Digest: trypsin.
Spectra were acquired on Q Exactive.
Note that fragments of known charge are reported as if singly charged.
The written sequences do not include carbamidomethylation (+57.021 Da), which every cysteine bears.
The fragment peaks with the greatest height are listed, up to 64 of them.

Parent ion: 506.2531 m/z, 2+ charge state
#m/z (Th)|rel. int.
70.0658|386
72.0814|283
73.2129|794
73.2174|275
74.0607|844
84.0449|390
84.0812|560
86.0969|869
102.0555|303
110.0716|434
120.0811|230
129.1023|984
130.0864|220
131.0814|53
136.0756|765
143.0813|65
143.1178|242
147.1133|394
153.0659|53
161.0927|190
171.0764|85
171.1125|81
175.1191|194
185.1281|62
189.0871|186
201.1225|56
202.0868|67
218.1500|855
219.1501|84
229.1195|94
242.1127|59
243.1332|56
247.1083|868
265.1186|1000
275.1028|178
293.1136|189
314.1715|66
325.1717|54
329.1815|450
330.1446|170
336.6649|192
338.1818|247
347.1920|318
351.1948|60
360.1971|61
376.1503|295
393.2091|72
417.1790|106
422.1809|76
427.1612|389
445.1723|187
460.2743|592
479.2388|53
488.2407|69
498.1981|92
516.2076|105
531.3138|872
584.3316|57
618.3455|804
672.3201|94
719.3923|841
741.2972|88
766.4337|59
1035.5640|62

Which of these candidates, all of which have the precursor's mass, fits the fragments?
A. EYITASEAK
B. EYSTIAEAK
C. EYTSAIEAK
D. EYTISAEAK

Candidate C. b and y ions matched: 6 for A, 7 for B, 9 for C and 7 for D.

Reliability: 0.99
Interpreted peaks:
- y1, 147.11
- y2, 218.15
- y3, 347.19
- y4, 460.27
- y5, 531.31
- y6, 618.35
- y7, 719.39
- y7^2, 360.20
- b2, 293.11
- y1-18, 129.10
- y1-17, 130.09
- y2-17, 201.12
- y3-18, 329.18
- y7-18^2, 351.19
- b2-18, 275.10
- b3-18, 376.15
- a1, 102.06
- a2, 265.12
- internal-TS-28, 161.09
- internal-TS-18, 171.08
- internal-AI, 185.13
- internal-TS, 189.09
- internal-IE, 243.13
- internal-AIE, 314.17
- immonium T, 74.06
- immonium E-18, 84.04
- immonium K-17, 84.08
- immonium L/I, 86.10
- immonium Y, 136.08